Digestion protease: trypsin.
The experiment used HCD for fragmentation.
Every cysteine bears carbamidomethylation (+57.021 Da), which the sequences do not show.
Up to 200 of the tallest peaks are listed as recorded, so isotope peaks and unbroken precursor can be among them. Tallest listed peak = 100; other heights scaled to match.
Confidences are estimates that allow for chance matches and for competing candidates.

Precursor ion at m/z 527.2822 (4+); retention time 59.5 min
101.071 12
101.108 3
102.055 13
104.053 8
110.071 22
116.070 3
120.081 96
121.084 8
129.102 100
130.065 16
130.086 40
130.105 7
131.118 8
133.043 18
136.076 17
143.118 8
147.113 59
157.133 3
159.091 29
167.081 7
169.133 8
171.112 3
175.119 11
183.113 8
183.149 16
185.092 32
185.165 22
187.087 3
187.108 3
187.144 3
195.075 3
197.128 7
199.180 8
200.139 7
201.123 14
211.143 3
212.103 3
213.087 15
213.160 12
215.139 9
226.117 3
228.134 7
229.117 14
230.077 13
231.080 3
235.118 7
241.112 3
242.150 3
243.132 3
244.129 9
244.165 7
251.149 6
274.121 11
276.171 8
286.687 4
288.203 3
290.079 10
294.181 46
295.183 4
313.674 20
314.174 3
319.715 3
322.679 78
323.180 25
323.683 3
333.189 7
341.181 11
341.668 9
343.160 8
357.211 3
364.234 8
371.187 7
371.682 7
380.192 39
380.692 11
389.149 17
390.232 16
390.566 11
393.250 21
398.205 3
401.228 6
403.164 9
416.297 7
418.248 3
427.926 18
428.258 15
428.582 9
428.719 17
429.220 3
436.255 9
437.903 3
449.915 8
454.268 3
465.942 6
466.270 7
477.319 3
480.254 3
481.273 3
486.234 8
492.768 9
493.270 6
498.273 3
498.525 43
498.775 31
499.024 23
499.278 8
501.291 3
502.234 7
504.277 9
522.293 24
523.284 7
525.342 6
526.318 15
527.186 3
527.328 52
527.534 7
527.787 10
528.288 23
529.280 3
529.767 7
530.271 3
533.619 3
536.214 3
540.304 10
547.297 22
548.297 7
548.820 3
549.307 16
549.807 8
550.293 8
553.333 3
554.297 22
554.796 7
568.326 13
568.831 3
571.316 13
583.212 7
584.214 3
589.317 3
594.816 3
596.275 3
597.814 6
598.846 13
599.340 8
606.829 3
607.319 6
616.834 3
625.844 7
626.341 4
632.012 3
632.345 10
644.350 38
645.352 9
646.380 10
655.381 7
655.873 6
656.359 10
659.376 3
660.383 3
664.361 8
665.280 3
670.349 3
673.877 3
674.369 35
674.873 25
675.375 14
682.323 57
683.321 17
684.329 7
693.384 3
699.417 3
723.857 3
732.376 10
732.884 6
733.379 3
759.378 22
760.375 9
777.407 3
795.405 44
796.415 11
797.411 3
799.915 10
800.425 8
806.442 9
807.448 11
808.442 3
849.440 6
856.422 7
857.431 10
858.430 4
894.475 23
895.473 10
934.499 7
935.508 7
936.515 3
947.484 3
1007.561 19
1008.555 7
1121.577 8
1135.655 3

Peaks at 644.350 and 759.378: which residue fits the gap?
Gap: 115.028 | Match: aspartate (D) | Residue mass: 115.027

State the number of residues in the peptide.
It has 17 residues.

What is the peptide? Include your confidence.
DPFRKDPN(+0.98)KLVLCEVFK (prob. 0.99)

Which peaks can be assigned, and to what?
y1-H2O (129.102), imm. F (120.081), b5^2+ (322.679), y1 (147.113), y5 (682.323), y2 (294.181), y6 (795.405), y16^4+ (498.525), y1-NH3 (130.086), b6^2+ (380.192), b5 (644.350), y11^2+ (674.369), a2 (185.092), y16^4+ isotope (498.775), b5^2+ isotope (323.180), y11^2+ isotope (674.873), y4 (522.293), y7 (894.475), y16^4+ 2nd isotope (499.024), FRKD internal (547.297), LV-CO internal (185.165), b6 (759.378), y3 (393.250), b5-H2O^2+ (313.674), y8 (1007.561), imm. C(cam) (133.043), CEV internal (389.149), b7^2+ (428.719), y5 isotope (683.321), b2 (213.087), y11^2+ 2nd isotope (675.375), EV internal (229.117), EV-CO internal (201.123), y9^2+ (568.326), imm. E (102.055), LV internal (213.160), y6 isotope (796.415), KDP internal (341.181), LC internal (274.121), b6^2+ isotope (380.692), CE internal (290.079), y7 isotope (895.473), b14^2+ (857.431), b11^2+ (656.359), b6 isotope (760.375), b5 isotope (645.352), KD internal (244.129), LCE internal (403.164), y5^2+ (341.668), imm. F isotope (121.084), b8^2+ (486.234), y2-H2O (276.171), y16^4+ 3rd isotope (499.278), y11^3+ (449.915), y16^3+ (664.361), b6-NH3^2+ (371.682), b7 (856.422), y1-H2O isotope (130.105), FRKD internal isotope (548.297), y3^2+ (197.128), y5 2nd isotope (684.329), VLCE internal (502.234), b6-H2O^2+ (371.187), y10^2+ (625.844), b10-H2O^2+ (597.814), PFR internal (401.228), y10^2+ isotope (626.341), y2 isotope (295.183), b2-H2O (195.075), PN(+0.98)KL internal (454.268), PN(+0.98)KLV internal (553.333), b5-H2O^2+ isotope (314.174), y9 (1135.655), N(+0.98)KL internal (357.211), y9^2+ isotope (568.831), y10-H2O^2+ (616.834), b7^2+ isotope (429.220), y15^3+ (632.012), b5^2+ 2nd isotope (323.683), y6 2nd isotope (797.411), imm. K (101.108), CEVF internal (536.214), y6^2+ (398.205), b11^3+ (437.903)